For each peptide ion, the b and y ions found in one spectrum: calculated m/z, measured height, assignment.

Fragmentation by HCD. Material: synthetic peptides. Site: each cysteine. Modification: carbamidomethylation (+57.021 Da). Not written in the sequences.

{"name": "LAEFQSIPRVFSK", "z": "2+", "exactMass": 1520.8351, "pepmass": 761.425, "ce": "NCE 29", "mz_values": [147.113,185.128,234.145,314.171,381.213,461.239,531.309,589.298,604.843,636.383,669.364,676.330,704.883,733.436,846.520,933.552,1061.610,1208.679,1288.705,1337.721], "intensity_values": [8.33,37.50,16.66,41.67,8.33,12.50,8.33,8.33,37.50,4.17,41.67,8.33,25.00,100.00,16.66,54.15,29.17,16.66,8.33,8.33], "annotation": ["y1","b2","y2","b3","y3","b4","y9^2+","b5","y10^2+","y5","y11^2+","b6","y12^2+","y6","y7","y8","y9","y10","b11","y11"]}

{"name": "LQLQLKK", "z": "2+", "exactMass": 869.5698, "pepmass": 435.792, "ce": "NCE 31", "mz_values": [147.113,242.150,275.208,315.221,355.234,379.250,388.292,483.293,516.350,596.377,629.434,757.493], "intensity_values": [26.00,96.00,26.00,2.00,22.00,10.00,26.00,6.00,16.00,2.00,100.00,24.00], "annotation": ["y1","b2","y2","y5^2+","b3","y6^2+","y3","b4","y4","b5","y5","y6"]}

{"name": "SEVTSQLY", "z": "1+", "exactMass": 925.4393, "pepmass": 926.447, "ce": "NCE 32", "mz_values": [182.081,217.082,295.165,316.150,417.198,504.230,632.289,745.373], "intensity_values": [34.01,100.00,20.00,75.98,68.02,17.00,17.00,28.00], "annotation": ["y1","b2","y2","b3","b4","b5","b6","b7"]}

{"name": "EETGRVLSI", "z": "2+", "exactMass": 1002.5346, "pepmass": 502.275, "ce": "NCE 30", "mz_values": [132.102,219.134,259.092,644.409,745.457,785.415,872.447,874.499], "intensity_values": [52.98,100.00,18.01,28.00,87.01,30.00,14.00,14.00], "annotation": ["y1","y2","b2","y6","y7","b7","b8","y8"]}

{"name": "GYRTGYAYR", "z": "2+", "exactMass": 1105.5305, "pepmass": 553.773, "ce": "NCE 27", "mz_values": [175.119,221.092,377.193,409.219,478.241,572.283,629.304,698.326,730.352,769.363,932.426], "intensity_values": [85.99,21.00,30.00,11.00,10.00,9.00,39.99,17.00,100.00,83.01,98.00], "annotation": ["y1","b2","b3","y3","b4","y4","y5","b6","y6","b7","b8"]}

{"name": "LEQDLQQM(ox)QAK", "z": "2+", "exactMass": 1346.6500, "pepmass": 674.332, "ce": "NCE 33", "mz_values": [147.113,218.150,243.134,346.208,371.193,375.184,431.726,486.219,493.244,553.269,599.304,621.302,749.361,855.421,862.445,977.472,1105.531,1234.573], "intensity_values": [50.98,50.98,100.00,36.01,22.00,3.00,7.00,38.99,64.99,11.00,10.00,77.00,79.00,4.00,56.01,75.00,35.01,4.00], "annotation": ["y1","y2","b2","y3","b3","y6^2+","y7^2+","b4","y4","y9^2+","b5","y5","y6","b7","y7","y8","y9","y10"]}

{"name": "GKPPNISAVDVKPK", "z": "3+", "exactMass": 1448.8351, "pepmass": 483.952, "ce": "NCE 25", "mz_values": [186.124,236.168,244.166,293.682,304.182,343.216,347.698,372.261,378.734,383.216,422.250,471.329,494.272,584.340,586.356,607.356,632.867,685.424,694.388,756.461,765.425,843.493], "intensity_values": [22.00,3.00,7.00,2.00,1.00,6.00,2.00,2.00,2.00,2.00,32.01,7.00,5.00,6.00,16.00,4.00,100.00,7.00,2.00,6.00,5.00,4.00], "annotation": ["b2","y4^2+","y2","y5^2+","b6^2+","y6^2+","b7^2+","y3","y7^2+","b8^2+","y8^2+","y4","b5","y11^2+","y5","b6","y12^2+","y6","b7","y7","b8","y8"]}

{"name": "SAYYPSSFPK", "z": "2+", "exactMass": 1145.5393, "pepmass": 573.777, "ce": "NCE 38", "mz_values": [147.113,159.076,244.166,322.140,331.679,391.234,478.266,565.298,582.256,662.351,825.414,988.477], "intensity_values": [14.00,24.00,96.00,26.00,16.00,11.00,12.00,17.00,6.00,100.00,17.00,4.00], "annotation": ["y1","b2","y2","b3","y6^2+","y3","y4","y5","b5","y6","y7","y8"]}

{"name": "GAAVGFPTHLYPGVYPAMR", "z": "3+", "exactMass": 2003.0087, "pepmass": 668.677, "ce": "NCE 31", "mz_values": [129.066,175.119,200.103,237.628,299.171,306.159,319.160,356.193,377.197,397.205,445.731,474.249,476.256,503.261,527.263,637.313,652.334,702.858,736.381,751.385,793.403,824.919,838.421,853.430,890.455,902.964,938.482,951.505,1053.519,1114.568,1166.603,1303.662,1404.709,1501.762], "intensity_values": [20.00,12.00,62.99,4.00,12.00,1.00,2.00,3.00,2.00,1.00,15.00,28.00,2.00,3.00,2.00,18.99,13.00,2.00,5.00,27.00,15.00,17.00,2.00,62.99,100.00,14.00,6.00,6.00,42.99,7.00,20.00,5.00,3.00,2.00], "annotation": ["b2","y1","b3","y4^2+","b4","y2","y5^2+","b5","y3","y7^2+","y8^2+","y4","b10^2+","b6","y9^2+","y5","y11^2+","y12^2+","y6","y13^2+","y7","y14^2+","b9","y15^2+","y8","y16^2+","y17^2+","b10","y9","b11","y10","y11","y12","y13"]}

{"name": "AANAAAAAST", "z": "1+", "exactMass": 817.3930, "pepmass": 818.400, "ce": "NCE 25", "mz_values": [257.124,328.162,399.199,420.209,470.236,541.273,612.310,699.342], "intensity_values": [7.00,17.00,40.99,9.00,54.00,87.01,100.00,52.98], "annotation": ["b3","b4","b5","y5","b6","b7","b8","b9"]}

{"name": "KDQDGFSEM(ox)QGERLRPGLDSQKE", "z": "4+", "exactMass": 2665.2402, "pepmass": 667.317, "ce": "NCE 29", "mz_values": [148.060,244.129,276.155,487.215,491.246,587.297,630.311,659.322,691.305,726.008,727.352,755.018,765.694,776.378,797.705,808.380,840.403,846.722,988.479], "intensity_values": [57.14,21.43,42.86,28.57,14.28,7.14,14.28,28.57,7.14,42.86,35.70,42.86,14.28,35.70,100.00,14.28,35.70,42.86,7.14], "annotation": ["y1","b2","y2","b4","y4","y15^3+","y16^3+","y17^3+","b6","b19^3+","y19^3+","b20^3+","y20^3+","y7","b21^3+","y21^3+","b22^3+","y22^3+","y17^2+"]}

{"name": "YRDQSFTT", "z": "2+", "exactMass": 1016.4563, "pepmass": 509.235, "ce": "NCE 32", "mz_values": [120.066,221.113,325.648,435.199,449.706,563.257,650.289,797.358,898.405], "intensity_values": [60.99,39.99,6.00,18.01,18.99,29.00,89.99,100.00,30.00], "annotation": ["y1","y2","b5^2+","b3","b7^2+","b4","b5","b6","b7"]}